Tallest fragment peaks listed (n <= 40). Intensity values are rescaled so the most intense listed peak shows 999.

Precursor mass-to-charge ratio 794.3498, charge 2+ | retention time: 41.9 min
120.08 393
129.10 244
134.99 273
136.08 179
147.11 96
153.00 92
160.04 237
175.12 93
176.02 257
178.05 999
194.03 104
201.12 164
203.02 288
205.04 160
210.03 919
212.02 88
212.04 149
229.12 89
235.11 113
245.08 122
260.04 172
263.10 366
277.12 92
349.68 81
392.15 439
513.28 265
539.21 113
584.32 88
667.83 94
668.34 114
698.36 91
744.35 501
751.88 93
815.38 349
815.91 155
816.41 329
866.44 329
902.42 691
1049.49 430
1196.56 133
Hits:
1. FDEFFSAGCAPGSPR (99%)
Mods: none | Mass error: +1.7 ppm | From protein: Serotransferrin (TF, Q29443) | Precursor neutral mass: 1586.685 Da | Order taken from the database: F1-D2, G8-C9, P11-P14
Labelled peaks:
120.08 393 immonium F
129.10 244 ?
134.99 273 ?
136.08 179 ?
147.11 96 ?
153.00 92 ?
160.04 237 ?
175.12 93 y1+
176.02 257 ?
178.05 999 ?
194.03 104 ?
201.12 164 ?
203.02 288 ?
205.04 160 ?
210.03 919 ?
212.02 88 ?
212.04 149 ?
229.12 89 ?
235.11 113 a2+
245.08 122 ?
260.04 172 ?
263.10 366 b2+
277.12 92 ?
349.68 81 ?
392.15 439 b3+
513.28 265 y5+
539.21 113 b4+
584.32 88 y6+
667.83 94 ?
668.34 114 ?
698.36 91 ?
744.35 501 y8+
751.88 93 ?
815.38 349 y9+
815.91 155 ?
816.41 329 ?
866.44 329 ?
902.42 691 y10+
1049.49 430 y11+
1196.56 133 y12+

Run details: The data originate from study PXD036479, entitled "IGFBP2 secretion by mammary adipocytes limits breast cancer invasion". The biological source of the sample is Homo sapiens. Conditions of this sample: material: conditioned medium; extract: GFP-trap immunoprecipitation after DTBP cross-linking. Protease: trypsin. Spectra from Q Exactive HF, fragmentation method HCD.